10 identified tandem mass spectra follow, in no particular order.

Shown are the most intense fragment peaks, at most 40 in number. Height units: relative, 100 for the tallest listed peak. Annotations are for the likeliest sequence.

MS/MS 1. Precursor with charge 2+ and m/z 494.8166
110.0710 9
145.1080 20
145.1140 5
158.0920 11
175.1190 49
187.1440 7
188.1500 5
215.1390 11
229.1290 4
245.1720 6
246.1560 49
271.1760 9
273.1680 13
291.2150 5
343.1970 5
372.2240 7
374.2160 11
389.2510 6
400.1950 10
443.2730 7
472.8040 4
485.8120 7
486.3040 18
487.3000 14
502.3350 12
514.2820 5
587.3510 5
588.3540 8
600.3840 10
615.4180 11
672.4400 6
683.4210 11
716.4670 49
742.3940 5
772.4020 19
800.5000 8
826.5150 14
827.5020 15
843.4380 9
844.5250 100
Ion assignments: y1 175.1190, y3 389.2510, y4 502.3350, y5 615.4180, y6 716.4670, b1 273.1680, b2 374.2160, b3 487.3000, b4 600.3840, y1-NH3 158.0920, y2-NH3 271.1760, y3-NH3 372.2240, b5-H2O 683.4210, a1 245.1720, precursor-H2O++ 485.8120, precursor-NH3++ 486.3040, internal TI-CO 187.1440, internal TI 215.1390, intact tag 145.1080
Sequences that fit:
  (itraq4)-QTIITLR, 99%

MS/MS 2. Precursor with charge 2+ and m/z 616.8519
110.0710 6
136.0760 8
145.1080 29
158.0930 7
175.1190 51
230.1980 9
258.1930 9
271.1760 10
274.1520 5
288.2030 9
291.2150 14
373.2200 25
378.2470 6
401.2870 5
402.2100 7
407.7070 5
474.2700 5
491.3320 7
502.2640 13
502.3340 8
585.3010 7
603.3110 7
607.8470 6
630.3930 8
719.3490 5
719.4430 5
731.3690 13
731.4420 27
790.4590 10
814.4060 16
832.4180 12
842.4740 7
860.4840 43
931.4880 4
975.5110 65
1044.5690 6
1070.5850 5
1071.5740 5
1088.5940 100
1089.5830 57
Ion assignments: y1 175.1190, y2 288.2030, y3 401.2870, y4 502.3340, y5 630.3930, y6 731.4420, y7 860.4840, y8 975.5110, b1 258.1930, b2 373.2200, b3 502.2640, b4 603.3110, b5 731.3690, b6 832.4180, y1-NH3 158.0930, y2-NH3 271.1760, y7-H2O 842.4740, b4-H2O 585.3010, b6-H2O 814.4060, a1 230.1980, a3 474.2700, precursor-H2O++ 607.8470, intact tag 145.1080
Sequences that fit:
  (itraq4)-LDETQTLLR, 99%

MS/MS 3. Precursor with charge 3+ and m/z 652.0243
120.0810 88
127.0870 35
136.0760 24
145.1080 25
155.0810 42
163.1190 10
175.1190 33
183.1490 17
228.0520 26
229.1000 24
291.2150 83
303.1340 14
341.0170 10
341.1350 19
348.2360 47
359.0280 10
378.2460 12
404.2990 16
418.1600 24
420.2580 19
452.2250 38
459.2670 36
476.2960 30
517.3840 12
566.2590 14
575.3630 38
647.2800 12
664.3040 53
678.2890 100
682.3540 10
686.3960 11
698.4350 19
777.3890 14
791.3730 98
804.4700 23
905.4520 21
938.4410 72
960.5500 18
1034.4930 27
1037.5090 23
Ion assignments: y1 291.2150, y2 348.2360, y3 476.2960, y4 575.3630, y6 804.4700, b5 678.2890, b6 791.3730, b7 938.4410, b8 1037.5090, y3-NH3 459.2670, y5-NH3 686.3960, imm. F 120.0810, intact tag 145.1080
Sequences that fit:
  (itraq4)-TMEGDIFVLTQVQGK(itraq4), 99%

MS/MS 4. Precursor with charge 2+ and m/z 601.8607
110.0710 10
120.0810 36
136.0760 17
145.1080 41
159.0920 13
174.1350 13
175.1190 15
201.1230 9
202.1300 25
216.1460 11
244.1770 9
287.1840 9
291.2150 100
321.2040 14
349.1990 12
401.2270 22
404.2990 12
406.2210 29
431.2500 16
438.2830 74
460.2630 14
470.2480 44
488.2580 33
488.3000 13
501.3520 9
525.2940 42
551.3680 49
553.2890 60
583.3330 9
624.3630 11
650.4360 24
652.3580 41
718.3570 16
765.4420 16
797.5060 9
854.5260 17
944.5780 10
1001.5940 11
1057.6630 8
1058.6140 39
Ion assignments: y1 291.2150, y2 438.2830, y3 551.3680, y4 650.4360, y5 797.5060, y6 854.5260, y7 1001.5940, b1 202.1300, b2 349.1990, b3 406.2210, b4 553.2890, b5 652.3580, b6 765.4420, a1 174.1350, a2 321.2040, a4 525.2940, a5 624.3630, imm. F 120.0810, intact tag 145.1080
Sequences that fit:
  (itraq4)-GFGFVLFK(itraq4), 99%

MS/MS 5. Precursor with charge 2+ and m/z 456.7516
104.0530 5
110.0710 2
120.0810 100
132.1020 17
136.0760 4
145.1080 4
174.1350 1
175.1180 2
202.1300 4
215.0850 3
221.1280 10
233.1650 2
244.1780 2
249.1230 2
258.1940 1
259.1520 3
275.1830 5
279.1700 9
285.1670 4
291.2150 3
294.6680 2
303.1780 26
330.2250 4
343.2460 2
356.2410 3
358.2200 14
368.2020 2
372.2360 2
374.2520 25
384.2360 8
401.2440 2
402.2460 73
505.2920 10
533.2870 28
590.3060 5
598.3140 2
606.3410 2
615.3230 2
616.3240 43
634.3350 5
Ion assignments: y1 132.1020, y2 279.1700, b1 202.1300, b2 303.1780, b3 402.2460, b4 533.2870, b5 634.3350, b2-H2O 285.1670, b3-H2O 384.2360, b5-H2O 616.3240, a1 174.1350, a2 275.1830, a3 374.2520, a4 505.2920, a5 606.3410, internal TF-CO 221.1280, internal TF 249.1230, imm. M 104.0530, imm. F 120.0810, intact tag 145.1080
Sequences that fit:
  (itraq4)-GTVMTFL, 99%

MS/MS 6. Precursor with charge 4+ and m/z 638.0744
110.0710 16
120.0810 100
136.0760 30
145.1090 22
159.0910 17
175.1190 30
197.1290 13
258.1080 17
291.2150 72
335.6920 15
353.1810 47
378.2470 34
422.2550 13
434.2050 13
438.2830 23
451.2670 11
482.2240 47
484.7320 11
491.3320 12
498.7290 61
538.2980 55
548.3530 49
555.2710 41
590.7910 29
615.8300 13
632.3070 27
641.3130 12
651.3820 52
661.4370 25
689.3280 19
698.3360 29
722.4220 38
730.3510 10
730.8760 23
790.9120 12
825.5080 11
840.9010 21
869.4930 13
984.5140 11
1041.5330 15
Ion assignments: y1 175.1190, y3 451.2670, y4 538.2980, y5 651.3820, y6 722.4220, y7 869.4930, y8 984.5140, y9 1041.5330, b6 730.3510, b7++ 434.2050, b8++ 498.7290, b9++ 555.2710, b10++ 590.7910, b11++ 641.3130, b12++ 698.3360, b15++ 840.9010, b11-H2O++ 632.3070, b12-H2O++ 689.3280, imm. H 110.0710, imm. F 120.0810, imm. Y 136.0760, intact tag 145.1090
Sequences that fit:
  (itraq4)-DQSPASHEIATNLGDFAISLYR, 99%

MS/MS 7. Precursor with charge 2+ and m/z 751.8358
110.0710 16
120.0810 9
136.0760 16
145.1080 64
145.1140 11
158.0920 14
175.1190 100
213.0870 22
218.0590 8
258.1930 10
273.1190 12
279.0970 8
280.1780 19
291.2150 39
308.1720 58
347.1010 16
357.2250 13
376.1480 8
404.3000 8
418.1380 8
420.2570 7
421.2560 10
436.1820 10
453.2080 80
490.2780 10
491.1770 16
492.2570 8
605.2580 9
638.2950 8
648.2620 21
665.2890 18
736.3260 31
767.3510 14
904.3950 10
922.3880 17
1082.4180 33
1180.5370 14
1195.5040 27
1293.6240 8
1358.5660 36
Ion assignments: y1 175.1190, y3 453.2080, y5 665.2890, y6 736.3260, y8 922.3880, y9 1082.4180, y10 1195.5040, b1 308.1720, b2 421.2560, b5 767.3510, y1-NH3 158.0920, y2-NH3 273.1190, y3-NH3 436.1820, y5-NH3 648.2620, a1 280.1780, internal PD 213.0870, internal C(cam)G 218.0590, internal DY 279.0970, internal C(cam)GE 347.1010, internal PDY 376.1480, internal C(cam)GEA 418.1380, internal PDYD 491.1770, imm. Y 136.0760, intact tag 145.1080
Sequences that fit:
  (itraq4)-YIC(cam)GEAPDYDR, 99%

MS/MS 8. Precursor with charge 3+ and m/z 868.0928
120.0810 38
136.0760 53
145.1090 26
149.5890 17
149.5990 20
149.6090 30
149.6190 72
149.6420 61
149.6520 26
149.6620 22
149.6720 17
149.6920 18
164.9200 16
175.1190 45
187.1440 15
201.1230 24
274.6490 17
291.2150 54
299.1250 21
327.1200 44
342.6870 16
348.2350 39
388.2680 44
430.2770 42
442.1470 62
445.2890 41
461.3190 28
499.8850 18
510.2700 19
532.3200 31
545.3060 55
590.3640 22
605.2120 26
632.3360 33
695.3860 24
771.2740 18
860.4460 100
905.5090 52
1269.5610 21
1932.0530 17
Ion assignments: y1 291.2150, y2 388.2680, y3 445.2890, y4 532.3200, y5 695.3860, b3 430.2770, b4 545.3060, b5 632.3360, b7 860.4460, imm. Y 136.0760, intact tag 145.1090
Sequences that fit:
  (itraq4)-SVVDSLDIESMTIEDEYSGPK(itraq4), 90%

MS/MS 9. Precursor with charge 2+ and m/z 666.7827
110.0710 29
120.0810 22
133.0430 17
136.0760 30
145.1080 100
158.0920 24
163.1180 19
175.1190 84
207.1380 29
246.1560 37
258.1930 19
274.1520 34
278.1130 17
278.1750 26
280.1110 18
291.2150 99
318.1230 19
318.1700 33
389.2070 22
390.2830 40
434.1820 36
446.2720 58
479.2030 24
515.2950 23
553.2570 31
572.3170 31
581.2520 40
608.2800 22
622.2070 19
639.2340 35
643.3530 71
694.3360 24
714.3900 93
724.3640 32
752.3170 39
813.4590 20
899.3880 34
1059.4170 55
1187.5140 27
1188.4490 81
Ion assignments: y1 175.1190, y4 479.2030, y5 639.2340, y6 752.3170, y7 899.3880, y8 1059.4170, b1 274.1520, b2 434.1820, b3 581.2520, b4 694.3360, y1-NH3 158.0920, y2-NH3 318.1230, y5-NH3 622.2070, a1 246.1560, a3 553.2570, imm. F 120.0810, imm. C(cam) 133.0430, intact tag 145.1080
Sequences that fit:
  (itraq4)-EC(cam)FLC(cam)SGC(cam)R, 99%

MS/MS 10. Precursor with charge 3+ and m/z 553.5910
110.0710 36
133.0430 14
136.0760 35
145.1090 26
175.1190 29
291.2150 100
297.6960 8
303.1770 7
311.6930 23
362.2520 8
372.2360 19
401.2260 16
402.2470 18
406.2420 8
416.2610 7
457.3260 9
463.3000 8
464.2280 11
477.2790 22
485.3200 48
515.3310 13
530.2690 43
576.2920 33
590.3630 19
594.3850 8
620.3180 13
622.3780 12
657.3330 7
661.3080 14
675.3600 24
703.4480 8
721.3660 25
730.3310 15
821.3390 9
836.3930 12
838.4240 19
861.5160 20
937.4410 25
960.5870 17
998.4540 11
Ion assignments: y1 175.1190, y2 303.1770, y3 416.2610, y4 576.2920, y5 675.3600, y6 838.4240, y7 998.4540, b3 401.2260, b4 530.2690, b5 661.3080, b6 821.3390, imm. C(cam) 133.0430, imm. Y 136.0760, intact tag 145.1090
Sequences that fit:
  (itraq4)-AGQEMC(cam)YVC(cam)LQR, 99%

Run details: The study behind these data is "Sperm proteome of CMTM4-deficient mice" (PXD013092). Material from Mus musculus was analysed. Recorded for this sample: material: sperm; itraq mix: Cmtm4 knockout and wild type. Enzyme: trypsin. Spectra were acquired on Q Exactive.